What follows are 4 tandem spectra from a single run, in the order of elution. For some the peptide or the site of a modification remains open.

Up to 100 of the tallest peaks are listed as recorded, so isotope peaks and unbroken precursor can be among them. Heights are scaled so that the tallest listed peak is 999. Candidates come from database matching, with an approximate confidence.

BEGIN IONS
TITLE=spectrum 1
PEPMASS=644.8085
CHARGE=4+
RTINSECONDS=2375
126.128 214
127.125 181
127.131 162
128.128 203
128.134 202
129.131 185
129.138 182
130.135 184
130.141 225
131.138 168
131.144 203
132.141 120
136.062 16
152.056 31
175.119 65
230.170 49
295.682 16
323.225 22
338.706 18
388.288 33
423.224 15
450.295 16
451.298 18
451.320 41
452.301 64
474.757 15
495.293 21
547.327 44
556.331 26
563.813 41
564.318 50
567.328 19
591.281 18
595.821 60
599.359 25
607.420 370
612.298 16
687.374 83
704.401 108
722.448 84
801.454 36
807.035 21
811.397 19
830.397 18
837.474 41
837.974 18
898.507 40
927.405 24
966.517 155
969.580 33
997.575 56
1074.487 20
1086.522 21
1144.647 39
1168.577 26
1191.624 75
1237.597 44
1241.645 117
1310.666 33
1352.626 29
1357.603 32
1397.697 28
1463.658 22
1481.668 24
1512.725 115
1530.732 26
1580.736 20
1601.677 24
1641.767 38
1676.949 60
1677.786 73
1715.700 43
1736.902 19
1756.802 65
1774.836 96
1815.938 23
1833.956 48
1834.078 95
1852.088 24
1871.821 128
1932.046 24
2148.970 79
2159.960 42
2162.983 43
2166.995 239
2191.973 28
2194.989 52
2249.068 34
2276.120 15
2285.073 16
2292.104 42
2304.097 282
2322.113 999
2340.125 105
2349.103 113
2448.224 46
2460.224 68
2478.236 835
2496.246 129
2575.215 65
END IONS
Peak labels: 175.12 [y1 +R]; 607.42 [y2 +K(+304.21)]; 722.45 [y3 +D]; 837.47 [y4 +D]; 966.52 [y5 +E]; 1168.58 [y7 +SD]; 295.68 [b2^2 +(+304.21)-RE]; 704.40 [b3 +N]; 801.45 [b4 +P]; 898.51 [b5 +P]; 997.58 [b6 +V]; 563.81 [b7^2 +E]; 1241.65 [b8 +D]; 474.76 [y5-H2O^2]; 1237.60 [y8-H3PO4]; 1352.63 [y9-H3PO4]; 1481.67 [y10-H3PO4]; 1580.74 [y11-H3PO4]; 1677.79 [y12-H3PO4]; 1774.84 [y13-H3PO4]; 687.37 [b3-NH3]; 1310.67 [b9-H3PO4]; 1397.70 [b10-H3PO4]; 1512.73 [b11-H3PO4]; 1641.77 [b12-H3PO4]; 1756.80 [b13-H3PO4]; 1871.82 [b14-H3PO4]; 969.58 [a6]; 423.22 [internal PPVE]; 126.13 [tag reporter]; 127.13 [tag reporter]; 127.13 [tag reporter]; 128.13 [tag reporter]; 128.13 [tag reporter]; 129.13 [tag reporter]; 129.14 [tag reporter]; 130.14 [tag reporter]; 130.14 [tag reporter]; 131.14 [tag reporter]; 131.14 [tag reporter]; 132.14 [tag reporter]; 564.32 [b7^2 M+1]
Top hit: (+304.21)-RENPPVEDS(+79.97)SDEDDK(+304.21)R [95%]
Mods: a TMTpro tag on the N-terminus, phosphorylation on S9 and a TMTpro tag on K15; Intensity explained: 49%; Species: Mus musculus; Neutral mass: 2575.205 Da

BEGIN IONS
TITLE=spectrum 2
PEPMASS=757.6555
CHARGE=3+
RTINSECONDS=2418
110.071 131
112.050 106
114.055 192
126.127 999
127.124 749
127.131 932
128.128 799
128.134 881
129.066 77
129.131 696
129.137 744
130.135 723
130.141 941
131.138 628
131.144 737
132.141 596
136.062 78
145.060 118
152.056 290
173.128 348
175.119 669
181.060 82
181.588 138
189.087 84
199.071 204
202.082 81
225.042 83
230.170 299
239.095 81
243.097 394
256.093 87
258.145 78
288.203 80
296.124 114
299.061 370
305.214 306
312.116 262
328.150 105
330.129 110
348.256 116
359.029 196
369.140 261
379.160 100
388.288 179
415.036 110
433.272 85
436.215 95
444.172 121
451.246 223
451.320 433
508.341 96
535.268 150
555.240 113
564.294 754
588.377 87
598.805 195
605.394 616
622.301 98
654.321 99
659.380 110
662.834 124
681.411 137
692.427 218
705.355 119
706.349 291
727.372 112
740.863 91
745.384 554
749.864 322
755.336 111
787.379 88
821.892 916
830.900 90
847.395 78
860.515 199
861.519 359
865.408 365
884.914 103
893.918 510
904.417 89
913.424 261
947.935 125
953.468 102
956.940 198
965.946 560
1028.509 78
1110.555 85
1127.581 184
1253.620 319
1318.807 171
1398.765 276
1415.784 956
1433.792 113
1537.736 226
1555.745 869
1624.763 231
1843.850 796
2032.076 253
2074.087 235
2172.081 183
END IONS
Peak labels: 175.12 [y1 +R]; 745.38 [y7]; 451.25 [y8^2 +R]; 1127.58 [y10 +PE]; 564.29 [y10^2]; 755.34 [y13^2 +SQS(+79.97)]; 114.06 [b1 +(+42.01)-A]; 243.10 [b2 +E]; 330.13 [b3 +S]; 444.17 [b5 +GG]; 727.37 [y7-H2O]; 1110.56 [y10-NH3]; 598.81 [y11-H3PO4^2]; 662.83 [y12-H3PO4^2]; 706.35 [y13-H3PO4^2]; 749.86 [y14-H3PO4^2]; 1555.75 [y15-H3PO4]; 821.89 [y16-H3PO4^2]; 865.41 [y17-H3PO4^2]; 893.92 [y18-H3PO4^2]; 1843.85 [y19-H3PO4]; 965.95 [y20-H3PO4^2]; 312.12 [b3-H2O]; 369.14 [b4-H2O]; 145.06 [internal SG]; 202.08 [internal SGG]; 654.32 [internal PERPSS]; 126.13 [tag reporter]; 127.12 [tag reporter]; 127.13 [tag reporter]; 128.13 [tag reporter]; 128.13 [tag reporter]; 129.13 [tag reporter]; 129.14 [tag reporter]; 130.14 [tag reporter]; 130.14 [tag reporter]; 131.14 [tag reporter]; 131.14 [tag reporter]; 132.14 [tag reporter]
Top hit: (+42.01)-AESGGSSGSSQS(+79.97)PERPSSLADR [99%]
Mods: acetylation on the N-terminus and phosphorylation on S12; Intensity explained: 63%; Species: Mus musculus; Neutral mass: 2269.945 Da

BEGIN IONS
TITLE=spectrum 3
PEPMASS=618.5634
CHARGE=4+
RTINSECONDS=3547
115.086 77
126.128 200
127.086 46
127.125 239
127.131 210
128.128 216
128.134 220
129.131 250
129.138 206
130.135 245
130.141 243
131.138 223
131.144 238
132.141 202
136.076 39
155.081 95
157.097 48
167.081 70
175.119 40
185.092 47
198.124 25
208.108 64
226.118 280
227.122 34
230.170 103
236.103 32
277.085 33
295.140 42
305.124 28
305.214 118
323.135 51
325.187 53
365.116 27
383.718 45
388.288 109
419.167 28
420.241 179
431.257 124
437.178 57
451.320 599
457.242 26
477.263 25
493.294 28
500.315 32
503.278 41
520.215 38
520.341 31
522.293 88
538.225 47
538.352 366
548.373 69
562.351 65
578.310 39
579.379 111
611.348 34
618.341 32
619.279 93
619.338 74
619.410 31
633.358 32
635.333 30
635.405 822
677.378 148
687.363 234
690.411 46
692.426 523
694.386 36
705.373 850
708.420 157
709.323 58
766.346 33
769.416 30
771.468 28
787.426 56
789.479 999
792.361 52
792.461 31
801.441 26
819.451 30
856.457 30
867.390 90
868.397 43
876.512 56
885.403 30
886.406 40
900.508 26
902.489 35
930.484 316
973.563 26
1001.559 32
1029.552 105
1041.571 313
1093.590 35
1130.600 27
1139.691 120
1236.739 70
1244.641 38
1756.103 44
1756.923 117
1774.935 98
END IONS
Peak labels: 451.32 [y1 +K(+304.21)]; 538.35 [y2 +S]; 635.41 [y3 +P]; 692.43 [y4 +G]; 789.48 [y5 +P]; 876.51 [y6 +S]; 973.56 [y7 +P]; 420.24 [b1 +(+304.21)-D]; 705.37 [b4 +TPS]; 930.48 [b6 +PQ]; 1029.55 [b7 +V]; 1130.60 [b8 +T]; 1244.64 [b10 +GG]; 520.34 [y2-H2O]; 771.47 [y5-H2O]; 503.28 [b2-H2O]; 687.36 [b4-H2O]; 493.29 [a2]; 677.38 [a4]; 902.49 [a6]; 1001.56 [a7]; 127.09 [internal PG-CO]; 155.08 [internal PG]; 157.10 [internal PS-CO]; 167.08 [internal PS-H2O]; 185.09 [internal PS]; 198.12 [internal PQ-CO]; 226.12 [internal PQ]; 325.19 [internal PQV]; 305.21 [intact tag]; 126.13 [tag reporter]; 127.13 [tag reporter]; 127.13 [tag reporter]; 128.13 [tag reporter]; 128.13 [tag reporter]; 129.13 [tag reporter]; 129.14 [tag reporter]; 130.14 [tag reporter]; 130.14 [tag reporter]; 131.14 [tag reporter]; 131.14 [tag reporter]; 132.14 [tag reporter]; 227.12 [internal PQ M+1]
Top hit: (+304.21)-DTPSPQVTGGSS(+79.97)PSPGPSK(+304.21) [75%]; alternatively (+304.21)-DTPSPQVTGGS(+79.97)SPSPGPSK(+304.21) [20%]
The fragments leave the site open.
Species: Mus musculus; Neutral mass: 2470.224 Da

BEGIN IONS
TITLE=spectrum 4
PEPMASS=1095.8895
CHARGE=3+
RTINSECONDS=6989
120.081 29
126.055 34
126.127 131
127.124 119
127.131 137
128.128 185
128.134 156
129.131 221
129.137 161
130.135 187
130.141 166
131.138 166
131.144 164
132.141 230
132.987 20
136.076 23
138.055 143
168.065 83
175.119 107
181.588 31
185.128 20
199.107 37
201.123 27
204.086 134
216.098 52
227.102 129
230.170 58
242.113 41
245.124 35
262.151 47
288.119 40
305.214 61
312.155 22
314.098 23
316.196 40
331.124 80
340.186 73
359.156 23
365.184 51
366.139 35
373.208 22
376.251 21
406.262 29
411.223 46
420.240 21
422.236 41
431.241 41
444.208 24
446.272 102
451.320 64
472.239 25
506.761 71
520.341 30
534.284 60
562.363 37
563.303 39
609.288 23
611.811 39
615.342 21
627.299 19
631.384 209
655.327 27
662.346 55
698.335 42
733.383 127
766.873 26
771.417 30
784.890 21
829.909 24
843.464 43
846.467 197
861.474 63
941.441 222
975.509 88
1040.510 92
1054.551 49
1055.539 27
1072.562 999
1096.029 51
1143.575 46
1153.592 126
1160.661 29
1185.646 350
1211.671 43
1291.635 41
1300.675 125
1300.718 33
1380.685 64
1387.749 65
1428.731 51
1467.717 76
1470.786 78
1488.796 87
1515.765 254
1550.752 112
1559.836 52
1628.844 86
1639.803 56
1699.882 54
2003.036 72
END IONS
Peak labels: 175.12 [y1 +R]; 262.15 [y2 +S]; 446.27 [y4 +AL]; 662.35 [y6 +SE]; 733.38 [y7 +A]; 846.47 [y8 +I]; 975.51 [y9 +E]; 1072.56 [y10 +P]; 1185.65 [y11 +I]; 1300.68 [y12 +D]; 1428.73 [y13 +Q]; 1515.77 [y14 +S]; 1628.84 [y15 +L]; 1699.88 [y16 +A]; 406.26 [b1 +(+304.21)-T]; 562.36 [b2 +R]; 365.18 [b3^2 +S(+79.97)]; 941.44 [b5 +PD]; 1040.51 [b6 +V]; 1153.59 [b7 +I]; 245.12 [y2-NH3]; 1054.55 [y10-H2O]; 1055.54 [y10-NH3]; 631.38 [b3-H3PO4]; 316.20 [b3-H3PO4^2]; 843.46 [b5-H3PO4]; 422.24 [b5-H3PO4^2]; 611.81 [b8-H2O^2]; 615.34 [b9-H3PO4^2]; 655.33 [b9-H2O^2]; 1300.72 [b10-H3PO4]; 1380.69 [b10-H2O]; 1387.75 [b11-H3PO4]; 1467.72 [b11-H2O]; 1488.80 [b12-H3PO4]; 784.89 [b12-H2O^2]; 1559.84 [b13-H3PO4]; 1639.80 [b13-H2O]; 2003.04 [b17-H3PO4]; 185.13 [internal AL]; 199.11 [internal PE-CO]; 201.12 [internal IS]; 216.10 [internal SQ]; 227.10 [internal PE]; 288.12 [internal ASE]; 312.16 [internal PDV]; 331.12 [internal SQD]; 340.19 [internal IPE]; 359.16 [internal ASEA]; 373.21 [internal STAL]; 411.22 [internal PEIA]; 444.21 [internal LSQD]; 627.30 [internal PEIASE]; 305.21 [intact tag]; 126.13 [tag reporter]; 127.12 [tag reporter]; 127.13 [tag reporter]; 128.13 [tag reporter]; 128.13 [tag reporter]; 129.13 [tag reporter]; 129.14 [tag reporter]; 130.14 [tag reporter]; 130.14 [tag reporter]; 131.14 [tag reporter]; 131.14 [tag reporter]; 132.14 [tag reporter]
Top hit: (+304.21)-TRS(+79.97)PDVISSASTALSQDIPEIASEALSR [99%]
Mods: a TMTpro tag on the N-terminus and phosphorylation on S3; Intensity explained: 81%; Species: Mus musculus; Neutral mass: 3284.647 Da

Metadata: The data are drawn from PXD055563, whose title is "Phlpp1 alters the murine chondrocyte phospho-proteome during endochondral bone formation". Sample from Mus musculus. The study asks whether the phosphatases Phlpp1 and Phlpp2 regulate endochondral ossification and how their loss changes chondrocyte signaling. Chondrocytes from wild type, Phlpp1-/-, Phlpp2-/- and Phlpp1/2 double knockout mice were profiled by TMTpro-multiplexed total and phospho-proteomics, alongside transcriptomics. Sample details: material: chondrocytes; extract: phosphopeptide enriched (Fe-NTA); fraction: 05. Peptides were produced with trypsin as the protease. Which instrument? Orbitrap Fusion Lumos.